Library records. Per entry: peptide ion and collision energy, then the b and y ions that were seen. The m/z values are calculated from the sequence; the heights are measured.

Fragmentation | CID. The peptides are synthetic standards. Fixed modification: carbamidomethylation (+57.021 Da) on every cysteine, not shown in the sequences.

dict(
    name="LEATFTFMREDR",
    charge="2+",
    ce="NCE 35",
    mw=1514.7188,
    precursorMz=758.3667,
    productMz=np.array([243.134,290.146,314.171,415.219,419.188,427.203,477.727,549.276,551.261,562.287,575.290,601.785,637.303,663.335,671.311,701.825,706.330,810.403,853.398,941.444,954.446,1097.545,1101.515,1226.587,1273.599,1341.614]),
    h=np.array([0.06,0.30,0.04,0.01,0.05,0.02,0.01,0.01,0.04,0.01,0.02,0.04,1.00,0.03,0.03,0.07,0.03,0.01,0.03,0.01,0.01,0.07,0.02,0.45,0.01,0.63]),
    ion=["b2","y2","b3","b4","y3","y6^2","y7^2","b9^2","y8^2","b5","y4","y9^2","y10^2","b6","b11^2","y11^2","y5","b7","y6","b8","y7","b9","y8","b10","y10","b11"]
)

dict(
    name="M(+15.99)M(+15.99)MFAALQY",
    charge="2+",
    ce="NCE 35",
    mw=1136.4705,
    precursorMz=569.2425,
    productMz=np.array([182.081,295.078,310.140,423.224,426.119,494.261,573.187,644.224,712.366,715.261,828.345,843.407,956.404,990.442]),
    h=np.array([0.58,0.32,0.35,0.33,0.03,0.23,0.01,0.27,0.03,1.00,0.61,0.12,0.82,0.02]),
    ion=["y1","b2","y2","y3","b3","y4","b4","b5","y6","b6","b7","y7","b8","y8"]
)

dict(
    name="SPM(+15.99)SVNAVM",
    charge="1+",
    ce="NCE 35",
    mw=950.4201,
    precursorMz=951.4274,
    productMz=np.array([320.164,332.127,419.159,434.207,518.228,533.275,620.307,632.271,703.308,767.343,802.376,864.395]),
    h=np.array([0.01,0.02,0.01,0.01,0.05,0.01,0.01,0.04,0.17,0.18,1.00,0.01]),
    ion=["y3","b3","b4","y4","b5","y5","y6","b6","b7","y7","b8","y8"]
)

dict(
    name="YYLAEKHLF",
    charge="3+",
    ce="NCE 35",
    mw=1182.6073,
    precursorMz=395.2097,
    productMz=np.array([166.086,272.666,279.170,327.134,337.187,372.706,416.229,429.248,440.218,453.229,509.771,510.779,511.255,544.324,640.298,673.367,744.404,768.393,905.452]),
    h=np.array([0.29,0.02,0.05,0.11,0.02,0.36,0.01,1.00,0.02,0.03,0.05,0.58,0.36,0.02,0.01,0.02,0.04,0.01,0.01]),
    ion=["y1","y4^2","y2","b2","y5^2","y6^2","y3","y7^2","b3","b7^2","b8^2","y8^2","b4","y4","b5","y5","y6","b6","b7"]
)

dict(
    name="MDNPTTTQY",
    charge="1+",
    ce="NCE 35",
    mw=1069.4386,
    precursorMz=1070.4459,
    productMz=np.array([310.140,361.118,411.187,458.170,512.235,559.218,613.283,660.266,710.336,761.313,824.378,889.372,939.405]),
    h=np.array([0.01,0.04,0.03,0.02,0.05,0.10,0.02,0.35,0.81,0.47,0.22,1.00,0.01]),
    ion=["y2","b3","y3","b4","y4","b5","y5","b6","y6","b7","y7","b8","y8"]
)

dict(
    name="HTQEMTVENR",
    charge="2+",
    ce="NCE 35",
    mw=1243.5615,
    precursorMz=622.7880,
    productMz=np.array([175.119,239.114,289.162,314.131,367.172,375.184,414.189,418.204,496.215,517.273,535.732,554.259,618.321,627.255,728.303,749.361,827.372,878.404,956.414,1006.462,1070.457,1107.510]),
    h=np.array([0.01,0.34,0.42,0.12,0.10,0.01,0.01,0.11,0.18,0.28,0.05,0.25,0.13,0.02,0.05,0.32,0.10,0.45,0.39,1.00,0.06,0.54]),
    ion=["y1","b2","y2","b5^2","b3","y6^2","b7^2","y3","b4","y4","b9^2","y9^2","y5","b5","b6","y6","b7","y7","b8","y8","b9","y9"]
)

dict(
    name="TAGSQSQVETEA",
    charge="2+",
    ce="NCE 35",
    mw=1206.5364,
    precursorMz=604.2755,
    productMz=np.array([219.098,230.114,317.146,320.145,445.204,449.188,532.236,548.256,660.295,676.315,759.363,763.347,888.406,891.405,978.437,989.453,1118.496]),
    h=np.array([0.05,0.02,0.03,0.57,0.52,0.85,0.24,0.80,0.80,0.09,1.00,0.57,0.82,0.11,0.02,0.50,0.05]),
    ion=["y2","b3","b4","y3","b5","y4","b6","y5","b7","y6","b8","y7","b9","y8","y9","b10","b11"]
)

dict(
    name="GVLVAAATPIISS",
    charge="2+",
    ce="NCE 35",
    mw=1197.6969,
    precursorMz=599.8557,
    productMz=np.array([193.082,270.181,306.166,369.250,419.250,440.287,511.324,516.303,582.361,617.350,683.409,688.388,759.425,780.461,830.462,893.545,929.530,1006.630,1042.614,1093.662,1141.683]),
    h=np.array([0.04,0.04,0.02,0.07,0.01,0.23,0.13,0.24,1.00,0.75,0.26,0.13,0.37,0.02,0.10,0.07,0.02,0.21,0.01,0.03,0.01]),
    ion=["y2","b3","y3","b4","y4","b5","b6","y5","b7","y6","b8","y7","y8","b9","y9","b10","y10","b11","y11","b12","y12"]
)

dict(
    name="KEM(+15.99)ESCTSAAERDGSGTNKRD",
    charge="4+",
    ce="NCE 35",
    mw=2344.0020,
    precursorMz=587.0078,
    productMz=np.array([178.099,203.094,209.624,258.145,259.800,266.646,267.615,290.146,311.131,317.149,317.169,345.680,369.183,389.196,391.146,405.180,412.197,417.707,418.241,435.876,441.670,459.555,466.199,475.220,485.186,488.566,520.705,522.249,532.284,534.223,552.559,571.567,575.592,604.603,605.249,617.792,621.255,633.331,643.263,647.617,653.311,688.829,690.353,696.629,698.795,732.345,739.643,756.309,777.385,781.286,782.869,828.335,834.406,856.846,862.884,882.333,906.400,907.370,949.433,964.391,969.365,970.922,1028.439,1040.402,1044.439,1105.534,1108.961,1111.439,1240.482,1305.614,1463.683]),
    h=np.array([0.01,0.01,0.01,0.02,0.01,0.01,0.01,0.02,0.03,0.01,0.01,0.03,0.05,0.02,0.02,0.02,0.01,0.25,0.15,0.05,0.01,0.11,0.02,0.03,0.01,0.01,0.01,0.15,0.08,0.08,0.01,0.91,0.06,0.05,0.06,0.12,0.12,0.03,0.01,0.05,0.46,0.92,0.30,0.10,0.02,1.00,0.01,0.30,0.01,0.10,0.47,0.02,0.05,0.05,0.06,0.07,0.08,0.03,0.01,0.01,0.03,0.04,0.01,0.01,0.01,0.01,0.01,0.01,0.01,0.01,0.01]),
    ion=["y4^3","b3^2","y3^2","b2","y7^3","y4^2","b4^2","y2","b5^2","y9^3","y5^2","y6^2","y10^3","y7^2","b6^2","b3","y11^3","y8^2","y3","y12^3","b7^2","y13^3","b12^3","y9^2","b8^2","y14^3","b9^2","y15^3","y4","b4","b15^3","b16^3","y16^3","y17^3","b17^3","y11^2","b5","y5","b18^3","y18^3","y12^2","y13^2","y6","y19^3","b12^2","y14^2","y20^3","b13^2","y7","b6","y15^2","b15^2","y8","b16^2","y16^2","b7","y17^2","b17^2","y9","b18^2","b8","y18^2","b19^2","b9","y19^2","y10","y20^2","b10","b11","y12","y14"]
)